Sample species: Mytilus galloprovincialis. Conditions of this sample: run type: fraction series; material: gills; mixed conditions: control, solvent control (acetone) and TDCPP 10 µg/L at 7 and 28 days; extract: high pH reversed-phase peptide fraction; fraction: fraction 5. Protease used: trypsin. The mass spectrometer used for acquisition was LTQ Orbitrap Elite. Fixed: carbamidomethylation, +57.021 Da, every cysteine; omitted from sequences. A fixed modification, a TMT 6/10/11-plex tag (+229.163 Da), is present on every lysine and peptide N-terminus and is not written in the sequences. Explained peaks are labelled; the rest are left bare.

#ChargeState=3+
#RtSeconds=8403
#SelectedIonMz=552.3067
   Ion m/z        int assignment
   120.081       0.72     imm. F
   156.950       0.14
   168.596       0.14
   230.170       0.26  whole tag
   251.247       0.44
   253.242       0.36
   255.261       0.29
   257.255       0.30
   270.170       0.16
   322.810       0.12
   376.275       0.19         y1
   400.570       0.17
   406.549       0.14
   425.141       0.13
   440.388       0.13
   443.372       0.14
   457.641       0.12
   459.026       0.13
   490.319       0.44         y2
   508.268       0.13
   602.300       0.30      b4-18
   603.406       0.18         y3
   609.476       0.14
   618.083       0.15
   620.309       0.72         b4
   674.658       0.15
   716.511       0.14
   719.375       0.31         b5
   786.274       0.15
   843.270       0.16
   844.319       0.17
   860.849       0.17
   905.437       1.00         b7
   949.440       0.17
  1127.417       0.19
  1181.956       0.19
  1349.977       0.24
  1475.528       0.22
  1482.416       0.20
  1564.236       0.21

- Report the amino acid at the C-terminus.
  Lysine, symbol K.

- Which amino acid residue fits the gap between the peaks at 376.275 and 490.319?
  The spacing comes out at 114.044. That corresponds to asparagine (N), residue mass 114.043.

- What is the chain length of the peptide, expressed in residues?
  Length: 11 residues.

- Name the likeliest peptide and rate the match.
  SSESVADFLNK [99%]

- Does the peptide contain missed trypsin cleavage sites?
  None.

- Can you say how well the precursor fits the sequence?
  The calculated m/z is 552.3066, so the error is +0.2 ppm.

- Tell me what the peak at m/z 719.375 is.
  The peak at m/z 719.375 is b5: the first 5 residues (SSESV), charge 1+.

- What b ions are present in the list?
  b4, b5 and b7.